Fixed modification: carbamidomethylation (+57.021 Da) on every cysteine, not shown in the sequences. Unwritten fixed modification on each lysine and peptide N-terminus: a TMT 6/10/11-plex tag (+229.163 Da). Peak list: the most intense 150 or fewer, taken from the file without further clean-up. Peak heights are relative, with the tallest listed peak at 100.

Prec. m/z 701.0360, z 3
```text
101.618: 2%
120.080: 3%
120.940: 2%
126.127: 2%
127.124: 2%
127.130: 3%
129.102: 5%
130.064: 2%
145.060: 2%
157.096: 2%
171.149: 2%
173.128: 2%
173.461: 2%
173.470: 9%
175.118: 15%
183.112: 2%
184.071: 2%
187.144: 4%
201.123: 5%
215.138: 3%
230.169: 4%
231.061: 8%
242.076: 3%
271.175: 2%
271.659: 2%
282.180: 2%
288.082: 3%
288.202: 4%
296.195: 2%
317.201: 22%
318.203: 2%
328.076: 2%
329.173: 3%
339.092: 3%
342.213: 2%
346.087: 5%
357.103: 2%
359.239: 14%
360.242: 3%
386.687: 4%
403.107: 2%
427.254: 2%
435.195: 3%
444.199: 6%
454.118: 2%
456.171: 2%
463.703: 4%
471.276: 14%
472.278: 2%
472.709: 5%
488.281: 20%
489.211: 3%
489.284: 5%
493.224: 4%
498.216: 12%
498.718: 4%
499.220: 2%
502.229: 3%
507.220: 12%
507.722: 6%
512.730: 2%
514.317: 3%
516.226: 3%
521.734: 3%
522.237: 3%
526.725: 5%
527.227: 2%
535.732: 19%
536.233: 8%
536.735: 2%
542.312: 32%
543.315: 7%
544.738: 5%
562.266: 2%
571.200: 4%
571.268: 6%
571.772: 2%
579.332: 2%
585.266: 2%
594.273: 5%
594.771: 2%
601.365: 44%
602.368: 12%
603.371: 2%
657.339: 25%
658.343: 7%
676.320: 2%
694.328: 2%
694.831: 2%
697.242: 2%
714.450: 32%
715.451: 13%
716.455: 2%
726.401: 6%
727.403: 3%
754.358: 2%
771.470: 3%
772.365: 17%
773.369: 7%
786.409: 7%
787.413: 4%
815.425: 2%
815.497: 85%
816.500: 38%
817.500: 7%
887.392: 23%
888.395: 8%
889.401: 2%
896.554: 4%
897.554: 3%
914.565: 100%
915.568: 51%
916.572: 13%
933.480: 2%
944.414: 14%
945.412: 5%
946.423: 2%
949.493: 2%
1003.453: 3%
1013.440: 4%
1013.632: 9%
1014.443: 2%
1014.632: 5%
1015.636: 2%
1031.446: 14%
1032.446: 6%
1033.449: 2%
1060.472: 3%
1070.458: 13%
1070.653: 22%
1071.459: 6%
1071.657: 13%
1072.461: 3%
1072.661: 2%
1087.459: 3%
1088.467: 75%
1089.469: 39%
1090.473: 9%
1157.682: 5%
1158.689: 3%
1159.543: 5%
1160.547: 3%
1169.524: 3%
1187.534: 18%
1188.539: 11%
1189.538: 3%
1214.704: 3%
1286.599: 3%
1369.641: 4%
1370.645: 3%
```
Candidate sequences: {"SPGADDN[+0.9840]GSGVVTILEALR": "99%"}
Elemental formula: C86[13C]4H150N23[15N]O33
Theoretical neutral mass: 2100.0902 Da
Error: -1.9 ppm
Share of listed intensity explained: 82%
Bond coverage: 17 of 18
Species: Chaetomium thermophilum
Measured neutral mass: 2100.086 Da
Order taken from the database: P2-G3
Ions assigned:
  175.118 y1 +R
  288.202 y2 +L
  359.239 y3 +A
  488.281 y4 +E
  601.365 y5 +L
  714.450 y6 +I
  815.497 y7 +T
  914.565 y8 +V
  1013.632 y9 +V
  1070.653 y10 +G
  1157.682 y11 +S
  1214.704 y12 +G
  317.201 b1 +S
  471.276 b3 +PG
  542.312 b4 +A
  657.339 b5 +D
  772.365 b6 +D
  887.392 b7 +N[+0.9840]
  944.414 b8 +G
  1031.446 b9 +S
  1088.467 b10 +G
  1187.534 b11 +V
  1286.599 b12 +V
  271.175 y2-NH3
  342.213 y3-NH3
  896.554 y8-H2O
  754.358 b6-H2O
  1013.440 b9-H2O
  1070.458 b10-H2O
  1169.524 b11-H2O
  1369.641 b13-H2O
  514.317 a4
  1003.453 a9
  1060.472 a10
  1159.543 a11
  129.102 int(GV-CO)
  145.060 int(GS)
  157.096 int(GV)
  173.128 int(VT-CO)
  183.112 int(VT-H2O)
  187.144 int(TI-CO)
  201.123 int(VT)
  215.138 int(TI)
  231.061 int(DD)
  288.082 int(DN[+0.9840]G)
  346.087 int(DDN[+0.9840])
  403.107 int(DDN[+0.9840]G)
  427.254 int(ILEA)
  456.171 int(PGADD)
  571.200 int(PGADDN[+0.9840])
  230.169 tag ion
  126.127 reporter
  127.124 reporter
  127.130 reporter
  318.203 b1 isotope
  360.242 y3 isotope
  472.278 b3 isotope
  489.284 y4 isotope
  543.315 b4 isotope
  602.368 y5 isotope
  603.371 y5 2nd isotope
  658.343 b5 isotope
  715.451 y6 isotope
  716.455 y6 2nd isotope
  773.369 b6 isotope
  816.500 y7 isotope
  817.500 y7 2nd isotope
  888.395 b7 isotope
  889.401 b7 2nd isotope
  897.554 y8-H2O isotope
  915.568 y8 isotope
  916.572 y8 2nd isotope
  945.412 b8 isotope
  946.423 b8 2nd isotope
  1014.443 b9-H2O isotope
  1014.632 y9 isotope
  1015.636 y9 2nd isotope
  1032.446 b9 isotope
  1033.449 b9 2nd isotope
  1071.459 b10-H2O isotope
  1071.657 y10 isotope
  1072.461 b10-H2O 2nd isotope
  1072.661 y10 2nd isotope
  1089.469 b10 isotope
  1090.473 b10 2nd isotope
  1158.689 y11 isotope
  1160.547 a11 isotope
  1188.539 b11 isotope
  1189.538 b11 2nd isotope
  1370.645 b13-H2O isotope

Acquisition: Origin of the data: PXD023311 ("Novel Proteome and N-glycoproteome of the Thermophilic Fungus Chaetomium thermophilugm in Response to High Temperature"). The material is from Thermochaetoides thermophila. Recorded for this sample: strain: CGMCC 3.17990; material: mycelium; medium: CCM medium; time: 3 days growth; temperature: 30, 50 and 55 °C mixed in one TMT set; fraction: 11. Peptides were generated by digestion with trypsin. Setup: Q Exactive Plus, HCD.